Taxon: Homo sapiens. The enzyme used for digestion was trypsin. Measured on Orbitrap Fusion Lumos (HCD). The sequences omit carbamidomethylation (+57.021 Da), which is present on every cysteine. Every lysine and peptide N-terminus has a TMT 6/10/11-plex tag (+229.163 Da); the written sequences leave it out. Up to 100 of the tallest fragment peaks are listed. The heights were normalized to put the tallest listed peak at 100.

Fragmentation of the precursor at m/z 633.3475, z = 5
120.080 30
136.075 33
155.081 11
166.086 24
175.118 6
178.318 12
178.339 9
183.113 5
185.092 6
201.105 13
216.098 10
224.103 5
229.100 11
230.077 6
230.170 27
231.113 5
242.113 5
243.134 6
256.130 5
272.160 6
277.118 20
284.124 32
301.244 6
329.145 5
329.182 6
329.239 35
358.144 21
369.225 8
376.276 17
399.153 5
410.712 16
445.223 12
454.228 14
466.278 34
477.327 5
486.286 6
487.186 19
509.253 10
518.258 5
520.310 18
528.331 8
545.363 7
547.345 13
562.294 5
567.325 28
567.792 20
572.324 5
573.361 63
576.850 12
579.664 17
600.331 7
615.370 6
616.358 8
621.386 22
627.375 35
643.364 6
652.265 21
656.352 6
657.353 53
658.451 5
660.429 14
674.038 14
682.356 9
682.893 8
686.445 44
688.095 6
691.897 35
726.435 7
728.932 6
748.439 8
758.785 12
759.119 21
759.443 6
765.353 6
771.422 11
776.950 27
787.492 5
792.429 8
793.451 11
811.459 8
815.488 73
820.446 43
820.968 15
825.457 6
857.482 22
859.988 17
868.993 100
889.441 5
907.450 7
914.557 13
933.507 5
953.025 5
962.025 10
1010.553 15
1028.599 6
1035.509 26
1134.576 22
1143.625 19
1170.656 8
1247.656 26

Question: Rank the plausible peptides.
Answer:
* VPFLEVNDPGEPSGLETLKDTPPPR - 99%

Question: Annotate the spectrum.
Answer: 120.080 = imm(F), 155.081 = internal-PG, 175.118 = y1, 185.092 = internal-PS, 224.103 = internal-PSG-H2O, 230.077 = internal-ND, 230.170 = whole tag, 242.113 = internal-PSG, 243.134 = internal-LE, 284.124 = internal-PGE, 301.244 = a1, 329.145 = internal-VND, 329.239 = b1, 369.225 = y3, 399.153 = internal-DPGE, 466.278 = y4, 520.310 = y7 2+, 545.363 = a3, 567.325 = y5, 573.361 = b3, 576.850 = y8 2+, 579.664 = y14 3+, 627.375 = y9 2+, 658.451 = a4, 674.038 = y17 3+, 682.356 = y6, 682.893 = y10-H2O 2+, 686.445 = b4, 691.897 = y10 2+, 748.439 = y11 2+, 776.950 = y12 2+, 787.492 = a5, 811.459 = y13-H2O 2+, 815.488 = b5, 859.988 = y14-H2O 2+, 868.993 = y14 2+, 914.557 = b6, 933.507 = y15 2+, 953.025 = y16-H2O 2+, 962.025 = y16 2+, 1010.553 = y17 2+, 1028.599 = b7, 1143.625 = b8